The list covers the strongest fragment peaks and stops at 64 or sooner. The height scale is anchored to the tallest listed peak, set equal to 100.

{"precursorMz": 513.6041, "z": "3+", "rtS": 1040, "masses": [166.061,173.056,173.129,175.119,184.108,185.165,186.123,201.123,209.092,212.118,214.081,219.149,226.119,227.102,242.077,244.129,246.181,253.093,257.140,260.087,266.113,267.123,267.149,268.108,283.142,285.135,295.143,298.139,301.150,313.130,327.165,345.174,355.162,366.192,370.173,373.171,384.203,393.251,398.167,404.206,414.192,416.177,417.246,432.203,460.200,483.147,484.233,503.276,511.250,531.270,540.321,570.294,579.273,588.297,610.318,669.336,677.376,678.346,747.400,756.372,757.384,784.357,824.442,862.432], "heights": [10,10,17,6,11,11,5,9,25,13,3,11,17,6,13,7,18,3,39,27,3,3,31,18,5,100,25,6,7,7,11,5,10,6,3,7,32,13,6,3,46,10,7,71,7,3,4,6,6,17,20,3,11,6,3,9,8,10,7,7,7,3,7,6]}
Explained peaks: 246.18 -> y2, 393.25 -> y3, 540.32 -> y4, 677.38 -> y5, 824.44 -> y6, 244.13 -> b2, 301.15 -> b3, 416.18 -> b4, 862.43 -> b8, 226.12 -> b2-H2O, 227.10 -> b2-NH3, 283.14 -> b3-H2O, 398.17 -> b4-H2O
Peptide: DKGDSLVFHFFVK, probability 0.99
Chemical formula: C74H107N17O19
Explained intensity: 15%
Backbone bonds with an ion: 8 of 12
Measured neutral mass: 1537.790 Da
Termini: one end was not made by the enzyme
Residues whose order the peaks leave open: D1-K2, S5-V7, V12-K13

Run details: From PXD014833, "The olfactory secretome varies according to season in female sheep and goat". Organisms in this study: Capra hircus and Ovis aries. Protease for the digest: trypsin. What were the spectra measured on? Q Exactive.